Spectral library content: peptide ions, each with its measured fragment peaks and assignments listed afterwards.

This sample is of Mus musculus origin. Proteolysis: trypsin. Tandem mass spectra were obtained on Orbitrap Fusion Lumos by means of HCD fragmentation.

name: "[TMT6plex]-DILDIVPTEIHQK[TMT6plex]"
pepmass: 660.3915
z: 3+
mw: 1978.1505
mz: [120.081, 136.075, 168.138, 178.201, 181.097, 182.154, 185.165, 199.180, 230.170, 245.181, 248.181, 254.150, 262.188, 263.192, 266.125, 303.682, 310.140, 315.259, 321.200, 328.150, 343.254, 345.197, 362.759, 376.276, 377.742, 417.773, 418.275, 433.297, 442.263, 452.785, 456.338, 458.281, 461.289, 461.791, 486.323, 487.308, 489.359, 504.334, 509.328, 532.366, 541.314, 569.422, 571.365, 641.393, 645.449, 686.392, 706.481, 749.475, 754.477, 771.482, 799.476, 864.488, 870.548, 872.576, 873.580, 883.521, 884.458, 898.544, 977.569, 984.563, 1081.619, 1162.694, 1164.702, 1225.687]
intensity: [3, 5, 4, 18, 6, 3, 6, 5, 42, 5, 6, 3, 22, 66, 3, 4, 6, 6, 10, 5, 10, 8, 3, 38, 3, 3, 5, 5, 3, 6, 11, 12, 3, 6, 3, 6, 4, 33, 3, 10, 4, 11, 7, 27, 5, 100, 5, 6, 6, 4, 55, 3, 3, 3, 3, 4, 4, 35, 13, 3, 18, 3, 5, 4]
ann: [null, null, null, null, null, null, null, null, "cleaved tag", null, null, null, null, null, "HQ internal", null, "PTE-H2O internal", null, "y3++", "PTE internal", null, "b1", null, "y1", "y4++", null, null, null, "y5++", null, null, "b2", null, null, "y2-H2O", "y2-NH3", null, "y2", null, null, "y7++", null, "b3", "y3", null, "b4", null, null, "y4", "a5", "b5", null, "a6", null, null, "y5", null, "b6", null, "y6", "y7", null, null, "b9"]
Match probability: 99%